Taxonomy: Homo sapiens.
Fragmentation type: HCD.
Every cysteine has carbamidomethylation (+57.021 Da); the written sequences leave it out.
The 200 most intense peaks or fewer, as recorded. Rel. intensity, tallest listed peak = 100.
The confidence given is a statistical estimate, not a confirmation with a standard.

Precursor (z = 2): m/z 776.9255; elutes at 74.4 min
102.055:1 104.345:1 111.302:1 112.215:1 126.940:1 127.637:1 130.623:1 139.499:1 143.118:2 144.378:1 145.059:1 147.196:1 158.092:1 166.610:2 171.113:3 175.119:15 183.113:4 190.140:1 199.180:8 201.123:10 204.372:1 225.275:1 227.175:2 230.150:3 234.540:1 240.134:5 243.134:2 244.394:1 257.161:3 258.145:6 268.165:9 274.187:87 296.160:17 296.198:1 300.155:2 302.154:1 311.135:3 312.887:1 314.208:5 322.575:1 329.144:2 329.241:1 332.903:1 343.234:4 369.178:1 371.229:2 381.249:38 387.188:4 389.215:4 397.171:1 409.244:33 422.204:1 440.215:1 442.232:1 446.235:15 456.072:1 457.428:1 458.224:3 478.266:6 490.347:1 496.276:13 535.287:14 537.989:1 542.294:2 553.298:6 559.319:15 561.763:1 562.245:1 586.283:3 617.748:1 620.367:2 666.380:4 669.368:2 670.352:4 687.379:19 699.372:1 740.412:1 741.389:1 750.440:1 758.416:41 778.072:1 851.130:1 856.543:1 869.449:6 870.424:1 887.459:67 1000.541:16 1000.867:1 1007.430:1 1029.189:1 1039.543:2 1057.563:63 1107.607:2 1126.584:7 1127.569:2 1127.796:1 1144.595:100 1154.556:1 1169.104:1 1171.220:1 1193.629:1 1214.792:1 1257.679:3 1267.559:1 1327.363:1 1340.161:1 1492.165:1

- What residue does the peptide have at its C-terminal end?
  R, that is, arginine.

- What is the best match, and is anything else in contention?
  [-17.0265]-QALISGIEAQLGDVR, 0.99

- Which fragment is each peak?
  102.06 E immonium, 143.12 GI-CO internal, 145.06 SG internal, 158.09 y(1)-NH3, 171.11 GI internal, 175.12 y(1), 183.11 IS-H2O internal, 199.18 LI-CO internal, 201.12 IS internal, 227.18 LI internal, 240.13 ISG-H2O internal, 243.13 IE internal, 257.16 y(2)-NH3, 258.15 ISG internal, 268.17 a(3), 274.19 y(2), 296.16 b(3), 296.20 LIS-H2O internal, 300.16 GIE internal, 311.14 EAQ-H2O internal, 314.21 LIS internal, 329.14 EAQ internal, 371.23 LISG internal, 381.25 a(4), 387.19 SGIE internal, 389.22 y(3), 409.24 b(4), 442.23 IEAQ internal, 446.24 y(4), 478.27 b(5)-H2O, 496.28 b(5), 535.29 b(6)-H2O, 542.29 y(5)-NH3, 553.30 b(6), 559.32 y(5), 666.38 b(7), 669.37 y(6)-H2O, 670.35 y(6)-NH3, 687.38 y(6), 740.41 y(7)-H2O, 741.39 y(7)-NH3, 758.42 y(7), 869.45 y(8)-H2O, 870.42 y(8)-NH3, 887.46 y(8), 1000.54 y(9), 1039.54 y(10)-H2O, 1057.56 y(10), 1107.61 b(11), 1126.58 y(11)-H2O, 1127.57 y(11)-NH3, 1144.60 y(11), 1257.68 y(12)

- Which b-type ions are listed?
  b3, b4, b5, b6, b7 and b11.